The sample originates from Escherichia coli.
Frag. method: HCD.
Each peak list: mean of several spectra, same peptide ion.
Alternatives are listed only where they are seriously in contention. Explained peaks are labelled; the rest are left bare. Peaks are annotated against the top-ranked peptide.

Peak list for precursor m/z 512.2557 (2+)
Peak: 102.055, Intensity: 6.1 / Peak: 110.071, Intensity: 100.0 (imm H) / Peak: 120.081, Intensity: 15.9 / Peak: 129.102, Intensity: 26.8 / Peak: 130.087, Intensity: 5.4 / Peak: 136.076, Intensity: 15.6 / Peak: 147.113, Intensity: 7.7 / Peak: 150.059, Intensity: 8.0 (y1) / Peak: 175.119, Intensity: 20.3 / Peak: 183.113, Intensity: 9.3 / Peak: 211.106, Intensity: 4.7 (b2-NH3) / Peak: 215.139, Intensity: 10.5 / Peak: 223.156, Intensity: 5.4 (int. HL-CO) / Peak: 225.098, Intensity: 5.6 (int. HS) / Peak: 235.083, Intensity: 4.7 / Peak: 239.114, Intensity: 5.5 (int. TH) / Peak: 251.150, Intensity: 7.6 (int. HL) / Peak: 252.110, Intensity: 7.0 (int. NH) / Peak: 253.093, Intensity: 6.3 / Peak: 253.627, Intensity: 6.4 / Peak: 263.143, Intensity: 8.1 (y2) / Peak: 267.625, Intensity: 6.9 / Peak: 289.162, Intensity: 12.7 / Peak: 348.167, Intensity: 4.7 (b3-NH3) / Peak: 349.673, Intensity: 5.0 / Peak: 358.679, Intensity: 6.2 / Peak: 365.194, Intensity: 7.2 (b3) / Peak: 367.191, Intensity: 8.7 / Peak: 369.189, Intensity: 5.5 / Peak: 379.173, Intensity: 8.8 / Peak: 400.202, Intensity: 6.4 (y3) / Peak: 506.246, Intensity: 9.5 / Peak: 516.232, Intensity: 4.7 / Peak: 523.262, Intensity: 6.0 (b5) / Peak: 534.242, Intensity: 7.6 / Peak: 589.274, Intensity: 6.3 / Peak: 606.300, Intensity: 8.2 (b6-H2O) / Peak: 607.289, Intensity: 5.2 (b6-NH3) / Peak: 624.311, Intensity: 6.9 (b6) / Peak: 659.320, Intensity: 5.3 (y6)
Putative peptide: LNHSATHLM (secure, 99%)
Formula: C43H70N14O13S
Bond coverage: 5 of 8
Protein: Alanine--tRNA ligase (alaS, P00957)
Organism: Escherichia coli
Residues whose order the peaks leave open: L1-H3, S4-A5